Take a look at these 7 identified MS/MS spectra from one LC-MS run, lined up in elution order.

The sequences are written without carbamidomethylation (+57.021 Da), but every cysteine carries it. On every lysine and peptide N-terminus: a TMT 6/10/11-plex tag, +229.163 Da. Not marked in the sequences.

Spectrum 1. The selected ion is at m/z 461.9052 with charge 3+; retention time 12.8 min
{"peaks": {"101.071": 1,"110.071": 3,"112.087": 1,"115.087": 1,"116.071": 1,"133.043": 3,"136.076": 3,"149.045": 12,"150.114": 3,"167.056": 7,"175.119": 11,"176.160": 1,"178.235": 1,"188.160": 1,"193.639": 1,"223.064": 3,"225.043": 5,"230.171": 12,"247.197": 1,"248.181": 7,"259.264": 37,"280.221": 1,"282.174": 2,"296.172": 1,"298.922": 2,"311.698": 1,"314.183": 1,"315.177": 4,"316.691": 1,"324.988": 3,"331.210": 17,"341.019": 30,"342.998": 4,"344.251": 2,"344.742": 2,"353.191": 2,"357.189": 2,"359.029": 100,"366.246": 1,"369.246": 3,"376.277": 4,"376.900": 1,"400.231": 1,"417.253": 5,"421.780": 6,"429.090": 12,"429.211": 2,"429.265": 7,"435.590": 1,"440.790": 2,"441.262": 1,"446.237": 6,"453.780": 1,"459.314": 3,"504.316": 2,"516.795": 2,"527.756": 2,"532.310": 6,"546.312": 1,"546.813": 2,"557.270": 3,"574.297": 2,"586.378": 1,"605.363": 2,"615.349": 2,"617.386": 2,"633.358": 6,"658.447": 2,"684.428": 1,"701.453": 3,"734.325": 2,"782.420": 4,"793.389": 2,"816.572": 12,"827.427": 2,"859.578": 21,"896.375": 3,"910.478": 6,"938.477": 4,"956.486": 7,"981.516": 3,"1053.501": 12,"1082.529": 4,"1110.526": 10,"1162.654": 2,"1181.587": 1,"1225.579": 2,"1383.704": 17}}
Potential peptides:
  RYTCQN[Deamidated]GVR - 99%
Intensity explained: 27%
Cleavages seen: 7 of 8
Protein match: Uncharacterized zinc protease YmxG (ymxG, Q04805)
Order not fixed by the main ion series: Y2-T3
Annotation:
m/z 101.071: Imm-Q
m/z 112.087: Imm-R-NH3
m/z 133.043: Imm-C(cam)
m/z 136.076: Imm-Y
m/z 175.119: y1
m/z 193.639: b1^2
m/z 230.171: tag ion
m/z 314.183: y3-NH3
m/z 316.691: b3-H2O^2
m/z 331.210: y3
m/z 429.211: y4-NH3
m/z 446.237: y4
m/z 532.310: b2-NH3
m/z 557.270: y5-NH3
m/z 574.297: y5
m/z 633.358: b3-NH3
m/z 734.325: y6
m/z 793.389: b4-NH3
m/z 910.478: a5
m/z 938.477: b5
m/z 1053.501: b6
m/z 1082.529: a7
m/z 1110.526: b7
m/z 1383.704: p

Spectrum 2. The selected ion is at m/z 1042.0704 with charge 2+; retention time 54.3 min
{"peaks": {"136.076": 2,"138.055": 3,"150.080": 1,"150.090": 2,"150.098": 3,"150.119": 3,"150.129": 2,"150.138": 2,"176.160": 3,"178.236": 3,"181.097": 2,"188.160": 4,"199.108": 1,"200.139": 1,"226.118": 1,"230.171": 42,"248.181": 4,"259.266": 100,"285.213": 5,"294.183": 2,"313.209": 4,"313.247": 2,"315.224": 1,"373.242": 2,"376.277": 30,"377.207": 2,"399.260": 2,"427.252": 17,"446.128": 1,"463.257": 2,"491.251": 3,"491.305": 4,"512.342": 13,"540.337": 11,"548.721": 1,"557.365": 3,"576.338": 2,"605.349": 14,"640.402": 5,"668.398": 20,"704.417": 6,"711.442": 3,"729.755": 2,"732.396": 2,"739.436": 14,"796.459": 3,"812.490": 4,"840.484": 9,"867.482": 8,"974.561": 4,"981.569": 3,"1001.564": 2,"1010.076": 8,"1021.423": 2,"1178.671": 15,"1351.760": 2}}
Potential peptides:
  M[Oxidation]NIQATPTIYVNDK at M+1 - 99%
Intensity explained: 50%
Cleavages seen: 9 of 13
Protein match: Disulfide bond formation protein D (bdbD, O32218)
Order not fixed by the main ion series: I3-Q4, A5-T6, P7-I9
Annotation:
m/z 136.076: Imm-Y
m/z 230.171: tag ion
m/z 376.277: y1
m/z 377.207: b1
m/z 427.252: b2-CH4SO
m/z 463.257: a2
m/z 491.251: b2
m/z 491.305: y2
m/z 540.337: b3-CH4SO
m/z 576.338: a3
m/z 605.349: y3
m/z 668.398: b4-CH4SO
m/z 704.417: y4
m/z 732.396: b4
m/z 739.436: b5-CH4SO
m/z 796.459: y12^2
m/z 840.484: b6-CH4SO
m/z 867.482: y5
m/z 1178.671: y8

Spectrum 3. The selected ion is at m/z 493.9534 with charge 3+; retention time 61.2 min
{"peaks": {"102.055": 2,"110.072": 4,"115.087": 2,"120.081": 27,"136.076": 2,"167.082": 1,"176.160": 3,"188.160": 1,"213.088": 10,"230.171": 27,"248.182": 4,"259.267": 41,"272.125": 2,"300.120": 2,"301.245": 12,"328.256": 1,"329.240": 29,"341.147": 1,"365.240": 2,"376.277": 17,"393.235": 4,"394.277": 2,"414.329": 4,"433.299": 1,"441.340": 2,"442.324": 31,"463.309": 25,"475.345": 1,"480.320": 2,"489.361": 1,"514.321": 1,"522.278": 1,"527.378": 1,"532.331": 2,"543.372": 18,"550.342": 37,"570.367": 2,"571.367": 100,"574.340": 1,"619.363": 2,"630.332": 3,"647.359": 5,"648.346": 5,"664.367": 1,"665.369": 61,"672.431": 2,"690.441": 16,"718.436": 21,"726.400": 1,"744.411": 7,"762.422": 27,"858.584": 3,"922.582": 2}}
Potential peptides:
  VIEFPN[Deamidated]SSK - 99%
Intensity explained: 83%
Cleavages seen: 8 of 8
Protein match: Inosine-5'-monophosphate dehydrogenase (guaB, P21879)
Order not fixed by the main ion series: none
Annotation:
m/z 102.055: Imm-E
m/z 120.081: Imm-F
m/z 213.088: int. PN[Deamidated]
m/z 230.171: tag ion
m/z 300.120: int. PN[Deamidated]S
m/z 301.245: a1
m/z 329.240: b1
m/z 376.277: y1
m/z 414.329: a2
m/z 442.324: b2
m/z 463.309: y2
m/z 532.331: y3-H2O
m/z 543.372: a3
m/z 550.342: y3
m/z 571.367: b3
m/z 647.359: y4-H2O
m/z 648.346: y4-NH3
m/z 665.369: y4
m/z 690.441: a4
m/z 718.436: b4
m/z 744.411: y5-H2O
m/z 762.422: y5

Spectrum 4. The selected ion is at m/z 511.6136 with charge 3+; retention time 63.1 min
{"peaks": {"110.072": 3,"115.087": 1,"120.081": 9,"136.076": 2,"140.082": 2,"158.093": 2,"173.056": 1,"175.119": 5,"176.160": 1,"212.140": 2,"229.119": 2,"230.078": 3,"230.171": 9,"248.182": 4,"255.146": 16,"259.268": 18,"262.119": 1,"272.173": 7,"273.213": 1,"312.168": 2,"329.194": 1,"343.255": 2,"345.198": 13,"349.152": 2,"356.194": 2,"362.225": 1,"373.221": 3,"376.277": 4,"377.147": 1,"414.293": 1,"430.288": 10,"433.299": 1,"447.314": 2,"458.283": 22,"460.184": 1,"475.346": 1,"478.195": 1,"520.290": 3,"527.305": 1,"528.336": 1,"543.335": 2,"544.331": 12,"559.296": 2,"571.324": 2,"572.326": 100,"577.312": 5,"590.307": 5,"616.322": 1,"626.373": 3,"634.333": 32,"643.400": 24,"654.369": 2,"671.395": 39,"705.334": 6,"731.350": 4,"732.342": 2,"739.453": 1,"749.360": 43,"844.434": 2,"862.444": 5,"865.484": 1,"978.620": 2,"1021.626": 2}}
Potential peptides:
  DINVIN[Deamidated]GGFTPR - 99%
Intensity explained: 82%
Cleavages seen: 11 of 11
Protein match: Uncharacterized protein YjdH (yjdH, O31649)
Order not fixed by the main ion series: none
Annotation:
m/z 120.081: Imm-F
m/z 158.093: y1-NH3
m/z 173.056: int. N[Deamidated]G
m/z 175.119: y1
m/z 229.119: int. IN[Deamidated]
m/z 230.078: int. N[Deamidated]GG
m/z 230.171: tag ion
m/z 255.146: y2-NH3
m/z 262.119: int. GGF
m/z 272.173: y2
m/z 345.198: b1
m/z 356.194: y3-NH3
m/z 373.221: y3
m/z 377.147: int. N[Deamidated]GGF
m/z 430.288: a2
m/z 458.283: b2
m/z 520.290: y4
m/z 544.331: a3
m/z 559.296: y5-H2O
m/z 572.326: b3
m/z 577.312: y5
m/z 616.322: y6-H2O
m/z 634.333: y6
m/z 643.400: a4
m/z 654.369: b4-NH3
m/z 671.395: b4
m/z 731.350: y7-H2O
m/z 749.360: y7
m/z 844.434: y8-H2O
m/z 862.444: y8

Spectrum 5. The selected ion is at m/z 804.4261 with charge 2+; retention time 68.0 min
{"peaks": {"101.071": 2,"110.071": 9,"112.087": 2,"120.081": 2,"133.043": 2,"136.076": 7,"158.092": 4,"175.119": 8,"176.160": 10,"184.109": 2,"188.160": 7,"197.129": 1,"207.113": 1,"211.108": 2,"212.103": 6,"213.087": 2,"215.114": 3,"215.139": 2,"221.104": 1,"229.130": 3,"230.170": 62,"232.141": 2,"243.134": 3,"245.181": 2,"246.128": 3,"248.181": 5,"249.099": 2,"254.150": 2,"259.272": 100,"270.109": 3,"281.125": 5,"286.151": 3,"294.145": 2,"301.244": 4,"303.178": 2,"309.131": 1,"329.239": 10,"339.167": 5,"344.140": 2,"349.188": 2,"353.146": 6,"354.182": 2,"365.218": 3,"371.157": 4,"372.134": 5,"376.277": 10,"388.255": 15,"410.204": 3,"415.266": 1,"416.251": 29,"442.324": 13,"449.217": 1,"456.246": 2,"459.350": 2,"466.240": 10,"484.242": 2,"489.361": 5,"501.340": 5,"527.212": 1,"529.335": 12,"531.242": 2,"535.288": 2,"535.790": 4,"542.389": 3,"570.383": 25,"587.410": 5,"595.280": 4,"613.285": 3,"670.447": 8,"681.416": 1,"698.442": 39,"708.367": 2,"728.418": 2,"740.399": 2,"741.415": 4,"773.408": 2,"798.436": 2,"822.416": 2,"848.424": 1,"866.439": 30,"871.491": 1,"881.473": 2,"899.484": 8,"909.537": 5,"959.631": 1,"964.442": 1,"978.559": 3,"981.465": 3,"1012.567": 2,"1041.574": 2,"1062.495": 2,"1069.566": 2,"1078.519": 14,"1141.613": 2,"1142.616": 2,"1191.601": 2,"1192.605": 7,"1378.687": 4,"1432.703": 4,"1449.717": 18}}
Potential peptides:
  WLPDGTIEYAGR at M+1 - 99%
Intensity explained: 40%
Cleavages seen: 11 of 11
Protein match: Surfactin synthase subunit 3 (srfAC, Q08787)
Order not fixed by the main ion series: none
Annotation:
m/z 112.087: Imm-R-NH3
m/z 136.076: Imm-Y
m/z 158.092: y1-NH3
m/z 175.119: y1
m/z 215.114: y2-NH3
m/z 230.170: tag ion
m/z 232.141: y2
m/z 270.109: int. PDG
m/z 286.151: y3-NH3
m/z 303.178: y3
m/z 371.157: int. PDGT
m/z 388.255: a1
m/z 416.251: b1
m/z 449.217: y4-NH3
m/z 466.240: y4
m/z 484.242: int. PDGTI
m/z 501.340: a2
m/z 529.335: b2
m/z 595.280: y5
m/z 613.285: int. PDGTIE
m/z 708.367: y6
m/z 741.415: b4
m/z 798.436: b5
m/z 848.424: y8-H2O
m/z 866.439: y8
m/z 871.491: a6
m/z 881.473: b6-H2O
m/z 899.484: b6
m/z 964.442: y9-NH3
m/z 981.465: y9
m/z 1012.567: b7
m/z 1078.519: y10
m/z 1141.613: b8
m/z 1142.616: b8 M+1
m/z 1191.601: y11
m/z 1192.605: y11 M+1

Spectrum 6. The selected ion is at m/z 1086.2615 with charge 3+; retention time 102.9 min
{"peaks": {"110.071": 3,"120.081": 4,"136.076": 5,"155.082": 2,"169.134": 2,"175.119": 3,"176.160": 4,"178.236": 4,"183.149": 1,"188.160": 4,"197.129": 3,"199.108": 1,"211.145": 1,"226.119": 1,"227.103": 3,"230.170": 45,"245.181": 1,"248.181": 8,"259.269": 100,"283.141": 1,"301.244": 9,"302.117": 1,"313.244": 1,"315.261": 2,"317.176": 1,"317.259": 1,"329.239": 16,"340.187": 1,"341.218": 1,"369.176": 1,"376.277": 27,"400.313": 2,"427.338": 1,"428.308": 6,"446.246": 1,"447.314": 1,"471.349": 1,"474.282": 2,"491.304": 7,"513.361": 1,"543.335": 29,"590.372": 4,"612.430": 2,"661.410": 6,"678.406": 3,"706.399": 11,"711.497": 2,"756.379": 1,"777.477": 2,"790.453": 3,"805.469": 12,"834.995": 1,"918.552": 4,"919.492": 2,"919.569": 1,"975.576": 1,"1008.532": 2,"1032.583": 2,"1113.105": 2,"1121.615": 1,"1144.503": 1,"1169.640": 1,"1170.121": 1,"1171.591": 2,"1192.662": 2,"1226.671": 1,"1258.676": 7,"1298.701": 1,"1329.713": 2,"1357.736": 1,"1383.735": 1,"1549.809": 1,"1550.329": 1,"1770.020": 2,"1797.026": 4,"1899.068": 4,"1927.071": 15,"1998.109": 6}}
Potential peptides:
  VVDYVLGSFTKEEAPEIEEAVDK at M+2 - 99%
Intensity explained: 51%
Cleavages seen: 17 of 22
Protein match: Peptidyl-tRNA hydrolase (pth, P37470)
Order not fixed by the main ion series: S8-E12, P15-E16
Annotation:
m/z 120.081: Imm-F
m/z 136.076: Imm-Y
m/z 199.108: int. PE-CO
m/z 227.103: int. PE
m/z 230.170: tag ion
m/z 301.244: a1
m/z 329.239: b1
m/z 340.187: int. PEI
m/z 376.277: y1
m/z 400.313: a2
m/z 428.308: b2
m/z 474.282: y2-NH3
m/z 491.304: y2
m/z 543.335: b3
m/z 590.372: y3
m/z 661.410: y4
m/z 678.406: a4
m/z 706.399: b4
m/z 777.477: a5
m/z 790.453: y5
m/z 805.469: b5
m/z 918.552: b6
m/z 919.492: y6
m/z 975.576: b7
m/z 1032.583: y7
m/z 1258.676: y9
m/z 1329.713: y10
m/z 1797.026: b12

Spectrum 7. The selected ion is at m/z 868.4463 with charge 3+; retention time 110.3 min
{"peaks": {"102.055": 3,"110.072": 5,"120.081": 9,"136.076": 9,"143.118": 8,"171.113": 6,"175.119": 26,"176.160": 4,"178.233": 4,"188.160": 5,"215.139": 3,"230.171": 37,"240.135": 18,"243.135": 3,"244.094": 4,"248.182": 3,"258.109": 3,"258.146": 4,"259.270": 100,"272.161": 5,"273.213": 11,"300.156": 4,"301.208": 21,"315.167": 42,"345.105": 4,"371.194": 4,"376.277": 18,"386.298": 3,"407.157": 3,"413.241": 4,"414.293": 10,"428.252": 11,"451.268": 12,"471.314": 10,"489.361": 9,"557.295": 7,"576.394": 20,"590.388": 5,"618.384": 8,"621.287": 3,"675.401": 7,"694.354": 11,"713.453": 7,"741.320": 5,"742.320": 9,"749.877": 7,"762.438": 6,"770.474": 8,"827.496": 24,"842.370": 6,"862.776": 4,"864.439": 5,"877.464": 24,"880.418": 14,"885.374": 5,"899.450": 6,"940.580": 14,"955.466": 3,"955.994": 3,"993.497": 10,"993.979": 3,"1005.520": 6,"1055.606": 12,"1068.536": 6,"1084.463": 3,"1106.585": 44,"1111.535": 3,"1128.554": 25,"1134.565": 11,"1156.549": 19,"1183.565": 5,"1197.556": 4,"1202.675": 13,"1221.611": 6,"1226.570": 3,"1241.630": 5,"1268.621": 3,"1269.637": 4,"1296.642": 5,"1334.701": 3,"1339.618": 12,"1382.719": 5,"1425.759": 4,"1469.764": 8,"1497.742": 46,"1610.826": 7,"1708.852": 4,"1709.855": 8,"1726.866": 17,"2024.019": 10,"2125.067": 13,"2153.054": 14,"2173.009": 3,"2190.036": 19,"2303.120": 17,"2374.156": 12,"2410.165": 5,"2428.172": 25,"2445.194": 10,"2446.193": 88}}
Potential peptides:
  ALGFGSDQEILDLIGENEYLR with a sodium ion in place of a proton (+21.982 Da); the site is not settled - 90%
Protein match: DNA-directed RNA polymerase subunit beta (rpoB, P37870)
Annotation:
m/z 102.055: Imm-E
m/z 120.081: Imm-F
m/z 136.076: Imm-Y
m/z 175.119: y1
m/z 230.171: tag ion
m/z 273.213: a1
m/z 300.156: int. IGE
m/z 301.208: b1
m/z 386.298: a2
m/z 407.157: int. NEY
m/z 413.241: int. LIGE
m/z 414.293: b2
m/z 451.268: y3
m/z 471.314: b3
m/z 590.388: a4
m/z 618.384: b4
m/z 675.401: b5
m/z 694.354: y5
m/z 762.438: b6
m/z 862.776: p-NH3^3
m/z 877.464: b7
m/z 880.418: y7
m/z 993.497: y8
m/z 1005.520: b8
m/z 1106.585: y9
m/z 1128.554: a9
m/z 1156.549: b9
m/z 1221.611: y10
m/z 1241.630: a10
m/z 1269.637: b10
m/z 1334.701: y11
m/z 1382.719: b11
m/z 1497.742: b12
m/z 1610.826: b13
m/z 1708.852: y14-H2O
m/z 1709.855: y14-NH3
m/z 1726.866: y14
m/z 2024.019: b17
m/z 2125.067: a18
m/z 2153.054: b18
m/z 2173.009: y19-NH3
m/z 2190.036: y19
m/z 2303.120: y20

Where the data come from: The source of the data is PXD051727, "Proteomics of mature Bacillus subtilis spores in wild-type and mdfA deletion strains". Sample species: Bacillus subtilis PY79. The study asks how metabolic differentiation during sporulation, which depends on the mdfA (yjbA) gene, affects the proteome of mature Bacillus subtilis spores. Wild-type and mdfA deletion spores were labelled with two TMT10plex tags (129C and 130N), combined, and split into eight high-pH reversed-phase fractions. Conditions of this sample: strain: PY79; material: mature spores; extract: high pH reversed-phase peptide fraction; fraction: 4. Digestion enzyme: trypsin. MS used: Orbitrap Fusion.